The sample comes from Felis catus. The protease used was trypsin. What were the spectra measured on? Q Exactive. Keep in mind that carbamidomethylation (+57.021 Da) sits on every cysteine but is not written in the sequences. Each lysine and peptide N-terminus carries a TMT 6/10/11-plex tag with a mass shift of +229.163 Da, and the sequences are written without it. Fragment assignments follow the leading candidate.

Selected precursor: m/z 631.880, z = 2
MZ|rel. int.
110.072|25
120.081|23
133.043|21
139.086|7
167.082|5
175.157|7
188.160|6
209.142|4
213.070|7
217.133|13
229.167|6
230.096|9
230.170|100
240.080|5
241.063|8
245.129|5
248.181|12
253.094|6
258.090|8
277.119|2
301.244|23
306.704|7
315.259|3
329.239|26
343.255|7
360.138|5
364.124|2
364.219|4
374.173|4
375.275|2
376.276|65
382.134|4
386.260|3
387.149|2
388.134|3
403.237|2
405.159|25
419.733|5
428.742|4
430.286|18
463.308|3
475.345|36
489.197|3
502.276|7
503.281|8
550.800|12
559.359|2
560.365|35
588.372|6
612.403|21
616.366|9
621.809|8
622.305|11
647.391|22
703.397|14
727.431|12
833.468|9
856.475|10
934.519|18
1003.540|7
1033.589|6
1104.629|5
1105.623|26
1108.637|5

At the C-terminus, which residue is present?
Lysine, i.e. K.

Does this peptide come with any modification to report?
No, there is none to report.

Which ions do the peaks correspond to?
230.170: tag ion
376.276: y1+
560.365: y3+
329.239: b1+
301.244: a1+
647.391: y4+
934.519: y6+
430.286: b2+
703.397: b4+
616.366: b3+
833.468: y5+
588.372: a3+
463.308: y2+

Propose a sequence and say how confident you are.
VTWSPSK
Chance of being right: 98%

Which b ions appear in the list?
b1, b2, b3 and b4.